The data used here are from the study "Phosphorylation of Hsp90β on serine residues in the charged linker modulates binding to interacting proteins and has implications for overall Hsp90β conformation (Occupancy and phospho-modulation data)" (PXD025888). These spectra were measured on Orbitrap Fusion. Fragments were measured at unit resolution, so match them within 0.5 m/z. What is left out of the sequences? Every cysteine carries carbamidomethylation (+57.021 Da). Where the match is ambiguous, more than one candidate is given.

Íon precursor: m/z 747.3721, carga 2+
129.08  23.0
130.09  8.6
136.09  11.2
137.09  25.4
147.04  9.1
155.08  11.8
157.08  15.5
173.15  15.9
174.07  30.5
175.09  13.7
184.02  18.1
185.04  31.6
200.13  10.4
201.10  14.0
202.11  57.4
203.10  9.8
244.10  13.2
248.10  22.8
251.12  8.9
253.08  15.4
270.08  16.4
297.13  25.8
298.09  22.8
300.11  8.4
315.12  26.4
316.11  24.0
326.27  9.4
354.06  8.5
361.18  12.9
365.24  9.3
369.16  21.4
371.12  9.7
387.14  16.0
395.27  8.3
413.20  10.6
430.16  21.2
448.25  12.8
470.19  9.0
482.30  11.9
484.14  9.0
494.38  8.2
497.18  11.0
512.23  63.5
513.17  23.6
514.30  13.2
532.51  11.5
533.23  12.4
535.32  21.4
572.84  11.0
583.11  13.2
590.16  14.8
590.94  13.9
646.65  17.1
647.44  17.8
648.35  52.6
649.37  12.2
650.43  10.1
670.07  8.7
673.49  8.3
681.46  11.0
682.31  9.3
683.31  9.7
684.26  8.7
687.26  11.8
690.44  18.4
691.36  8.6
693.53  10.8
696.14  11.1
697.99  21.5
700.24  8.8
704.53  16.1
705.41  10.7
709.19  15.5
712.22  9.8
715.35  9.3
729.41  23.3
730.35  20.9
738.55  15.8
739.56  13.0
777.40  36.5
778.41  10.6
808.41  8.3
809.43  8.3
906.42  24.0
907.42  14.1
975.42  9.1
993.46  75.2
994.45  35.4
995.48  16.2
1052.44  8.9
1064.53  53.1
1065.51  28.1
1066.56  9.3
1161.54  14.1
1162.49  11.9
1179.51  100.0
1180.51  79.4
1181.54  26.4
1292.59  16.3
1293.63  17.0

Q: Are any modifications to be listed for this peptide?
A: Yes, the peptide bears a heavy SILAC label on K9 and a heavy SILAC label on R13.

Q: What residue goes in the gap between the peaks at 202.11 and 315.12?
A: The spacing comes out at 113.01. That corresponds to leucine or isoleucine (L/I), residue mass 113.08.

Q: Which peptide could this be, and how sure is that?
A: {"NSIDASEEK[+8.0142]PVMR[+10.0083]": "99%"}

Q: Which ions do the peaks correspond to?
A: 185.04: y1, 316.11: y2, 512.23: y4, 648.35: y5, 777.40: y6, 906.42: y7, 993.46: y8, 497.18: y8++, 1064.53: y9, 1179.51: y10, 1292.59: y11, 690.44: y12++, 202.11: b2, 315.12: b3, 430.16: b4, 975.42: y8-H2O, 184.02: b2-H2O, 297.13: b3-H2O, 413.20: b4-NH3, 484.14: b5-NH3, 700.24: b7-NH3, 174.07: a2, 1161.54: b11-NH3 or y10-H2O, 738.55: precursor-H2O++, 513.17: y4 isotope, 649.37: y5 isotope, 778.41: y6 isotope, 907.42: y7 isotope, 994.45: y8 isotope, 1065.51: y9 isotope, 1180.51: y10 isotope